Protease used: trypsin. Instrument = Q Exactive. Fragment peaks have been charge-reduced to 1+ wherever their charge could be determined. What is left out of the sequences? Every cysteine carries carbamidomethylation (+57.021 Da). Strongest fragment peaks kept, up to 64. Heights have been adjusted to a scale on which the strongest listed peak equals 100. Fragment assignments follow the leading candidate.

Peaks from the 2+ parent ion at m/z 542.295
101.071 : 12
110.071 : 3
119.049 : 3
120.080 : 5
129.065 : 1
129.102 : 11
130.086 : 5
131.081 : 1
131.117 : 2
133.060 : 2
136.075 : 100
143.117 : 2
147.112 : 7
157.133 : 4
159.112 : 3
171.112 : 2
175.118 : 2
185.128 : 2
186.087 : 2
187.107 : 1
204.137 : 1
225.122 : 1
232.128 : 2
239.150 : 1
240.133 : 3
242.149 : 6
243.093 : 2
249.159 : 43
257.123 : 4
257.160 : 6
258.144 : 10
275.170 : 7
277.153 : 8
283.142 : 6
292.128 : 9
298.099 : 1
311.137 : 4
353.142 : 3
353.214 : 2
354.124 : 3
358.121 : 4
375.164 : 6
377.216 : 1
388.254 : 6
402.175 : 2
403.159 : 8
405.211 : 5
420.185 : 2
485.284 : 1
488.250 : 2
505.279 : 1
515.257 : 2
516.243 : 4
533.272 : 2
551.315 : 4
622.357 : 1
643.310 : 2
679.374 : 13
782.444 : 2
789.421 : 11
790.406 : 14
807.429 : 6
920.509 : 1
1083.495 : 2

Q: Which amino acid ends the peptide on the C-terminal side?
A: Residue: lysine (K).

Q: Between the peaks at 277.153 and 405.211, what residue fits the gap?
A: A gap of 128.058 fits glutamine (Q), residue mass 128.059.

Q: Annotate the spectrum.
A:
Imm-Q: 101.071
int GA: 129.065
y1-H2O: 129.102
y1-NH3: 130.086
Imm-Y: 136.075
y1: 147.112
int QG: 186.087
int LQ: 242.149
a2: 249.159
int QGA: 257.123
y2-H2O: 257.160
y2-NH3: 258.144
y2: 275.170
b2: 277.153
int GAY: 292.128
a3: 377.216
y3: 388.254
b3: 405.211
int QGAY: 420.185
b5-H2O: 515.257
b5-NH3: 516.243
b5: 533.272
y4: 551.315
y5: 622.357
y6: 679.374
y7-NH3: 790.406
y7: 807.429
y8: 920.509

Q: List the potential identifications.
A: YLQGAYLQK
ID confidence: 0.99
Other candidates: none close

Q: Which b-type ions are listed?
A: b2, b3 and b5.

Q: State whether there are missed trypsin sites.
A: No.